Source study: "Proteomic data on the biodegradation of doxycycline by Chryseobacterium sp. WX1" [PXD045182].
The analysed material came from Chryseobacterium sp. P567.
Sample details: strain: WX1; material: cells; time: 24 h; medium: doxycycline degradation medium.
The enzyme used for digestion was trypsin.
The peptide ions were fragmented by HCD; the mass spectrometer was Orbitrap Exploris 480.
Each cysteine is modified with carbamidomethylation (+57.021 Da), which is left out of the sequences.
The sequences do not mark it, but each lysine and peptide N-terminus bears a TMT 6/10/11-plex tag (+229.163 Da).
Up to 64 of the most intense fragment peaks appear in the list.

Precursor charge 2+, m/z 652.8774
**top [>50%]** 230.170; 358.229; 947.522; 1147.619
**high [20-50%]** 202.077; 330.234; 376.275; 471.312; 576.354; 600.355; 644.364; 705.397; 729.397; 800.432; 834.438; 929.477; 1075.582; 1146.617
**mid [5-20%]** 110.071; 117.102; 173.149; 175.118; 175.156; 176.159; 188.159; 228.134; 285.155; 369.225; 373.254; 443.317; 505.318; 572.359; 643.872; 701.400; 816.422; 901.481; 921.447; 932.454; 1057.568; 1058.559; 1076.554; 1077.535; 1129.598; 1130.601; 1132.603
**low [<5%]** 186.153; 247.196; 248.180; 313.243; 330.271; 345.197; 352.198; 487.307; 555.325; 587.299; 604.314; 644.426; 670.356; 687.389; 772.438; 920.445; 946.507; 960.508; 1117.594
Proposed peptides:
#1 QLEEAEK [near certain]
Modifications: only the fixed ones; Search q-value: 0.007; Neutral mass: 1303.740 Da
Annotated peaks: 230.170: cleaved tag; 330.234: a1; 358.229: b1; 376.275: y1; 443.317: a2; 471.312: b2; 487.307: y2-18; 505.318: y2; 572.359: a3; 576.354: y3; 600.355: b3; 643.872: precursor-18^2+; 644.364: precursor-17^2+; 687.389: y4-18; 701.400: a4; 705.397: y4; 729.397: b4; 772.438: a5; 800.432: b5; 816.422: y5-18; 834.438: y5; 901.481: a6; 929.477: b6; 947.522: y6